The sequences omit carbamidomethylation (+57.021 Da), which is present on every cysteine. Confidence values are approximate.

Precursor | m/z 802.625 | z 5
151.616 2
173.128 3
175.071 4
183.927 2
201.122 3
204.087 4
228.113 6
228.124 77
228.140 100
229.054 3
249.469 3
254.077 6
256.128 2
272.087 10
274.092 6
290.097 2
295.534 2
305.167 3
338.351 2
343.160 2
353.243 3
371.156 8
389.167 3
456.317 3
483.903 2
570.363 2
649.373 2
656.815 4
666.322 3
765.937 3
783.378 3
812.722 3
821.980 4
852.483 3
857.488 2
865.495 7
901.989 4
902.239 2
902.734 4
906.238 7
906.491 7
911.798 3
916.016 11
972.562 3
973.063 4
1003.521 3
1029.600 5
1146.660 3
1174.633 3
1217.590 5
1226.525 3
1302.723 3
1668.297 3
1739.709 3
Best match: DSSVPNTGTARMVETTAYALLTSLNLKDINYVNPVIK
Confidence: high, 90%
Modified residues: none | Formula: C176H290N46O58S | Calculated mass: 4008.0878 Da | Share of listed intensity explained: 18% | Bonds covered: 10 of 36 | Neutral mass: 4008.089 Da
Ion assignments:
- 175.071: a(2)
- 272.087: b(3)-H2O
- 290.097: b(3)
- 371.156: b(4)-H2O
- 389.167: b(4)
- 456.317: y(4)
- 570.363: y(5)
- 821.980: y(14)++
- 865.495: y(15)++
- 916.016: y(16)++
- 972.562: y(17)++
- 973.063: y(17)++ isotope
- 1174.633: y(10)
- 1302.723: y(11)

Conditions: Experimental condition: material: serum. The peptides come from proteins digested with trypsin. Fragmentation type: HCD.